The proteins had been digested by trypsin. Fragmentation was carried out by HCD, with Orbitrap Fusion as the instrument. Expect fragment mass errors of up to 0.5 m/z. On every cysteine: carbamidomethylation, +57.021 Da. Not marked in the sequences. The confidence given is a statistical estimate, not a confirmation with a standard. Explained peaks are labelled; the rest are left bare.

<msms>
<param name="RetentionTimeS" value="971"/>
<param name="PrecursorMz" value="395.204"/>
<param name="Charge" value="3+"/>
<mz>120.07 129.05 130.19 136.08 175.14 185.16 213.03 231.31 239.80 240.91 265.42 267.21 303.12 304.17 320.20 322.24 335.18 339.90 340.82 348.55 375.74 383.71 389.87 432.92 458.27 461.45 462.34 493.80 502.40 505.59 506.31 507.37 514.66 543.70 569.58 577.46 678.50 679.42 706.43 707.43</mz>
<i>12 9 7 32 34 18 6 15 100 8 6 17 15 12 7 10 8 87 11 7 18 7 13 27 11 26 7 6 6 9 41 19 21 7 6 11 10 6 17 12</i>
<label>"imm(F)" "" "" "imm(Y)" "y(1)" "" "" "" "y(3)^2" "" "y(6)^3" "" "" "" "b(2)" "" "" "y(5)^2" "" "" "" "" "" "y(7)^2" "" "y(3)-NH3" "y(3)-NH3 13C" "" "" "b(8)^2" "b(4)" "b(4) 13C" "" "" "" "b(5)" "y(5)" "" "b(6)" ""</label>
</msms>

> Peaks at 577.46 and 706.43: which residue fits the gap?
For a gap of 128.97, the match is glutamate (E), with residue mass 129.04.

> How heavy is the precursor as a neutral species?
Using (m/z − 1.00728) × 3, the mass is 1182.590 Da.

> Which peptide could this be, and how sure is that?
YRADAEFRR
Conf.: secure

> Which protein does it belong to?
Apolipoprotein A1/A4/E (KEC54_25680, A0AAX3WDI4), residues 2742 to 2750; number of other genes with the same peptide: 1.

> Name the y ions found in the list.
y1, y3, y5, y6 and y7.

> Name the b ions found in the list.
b2, b4, b5, b6 and b8.